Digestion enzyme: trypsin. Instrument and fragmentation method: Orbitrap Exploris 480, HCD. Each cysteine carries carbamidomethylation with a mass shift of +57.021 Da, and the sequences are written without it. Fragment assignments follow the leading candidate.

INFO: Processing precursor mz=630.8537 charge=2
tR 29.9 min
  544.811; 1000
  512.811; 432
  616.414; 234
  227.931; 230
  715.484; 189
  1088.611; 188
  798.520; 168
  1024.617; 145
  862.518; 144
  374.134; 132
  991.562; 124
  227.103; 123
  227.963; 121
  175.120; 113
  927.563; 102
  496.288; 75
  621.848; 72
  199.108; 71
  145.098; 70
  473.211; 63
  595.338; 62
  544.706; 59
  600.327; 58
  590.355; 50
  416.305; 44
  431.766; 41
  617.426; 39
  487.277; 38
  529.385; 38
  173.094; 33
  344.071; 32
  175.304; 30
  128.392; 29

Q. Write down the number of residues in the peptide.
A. The peptide has 11 residues.

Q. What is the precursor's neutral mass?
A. That works out to 1259.693 Da: (m/z − 1.00728) × 2.

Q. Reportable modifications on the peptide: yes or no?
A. Yes. To be listed: oxidation on M5.

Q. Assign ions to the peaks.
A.
175.120 y1
416.305 y3
529.385 y4
616.414 y5
715.484 y6
862.518 y7
431.766 y7^2+
991.562 y8
496.288 y8^2+
1088.611 y9
544.811 y9^2+
595.338 y10^2+
173.094 b2
798.520 y7-CH4SO
927.563 y8-CH4SO
487.277 y8-H2O^2+
1024.617 y9-CH4SO
512.811 y9-CH4SO^2+
145.098 a2
621.848 precursor-H2O^2+
199.108 int TP
227.103 int PE
473.211 int PEM[Oxidation]V

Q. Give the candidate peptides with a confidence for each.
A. ATPEM[Oxidation]VSLLKR
Certainty: 99%

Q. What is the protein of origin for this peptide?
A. Glutaryl-CoA dehydrogenase, mitochondrial (GW7_16083, G5BYW3, Heterocephalus glaber), residues 363 to 373 (shared; other genes: 1).

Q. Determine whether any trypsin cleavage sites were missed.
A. 1 found, after K10.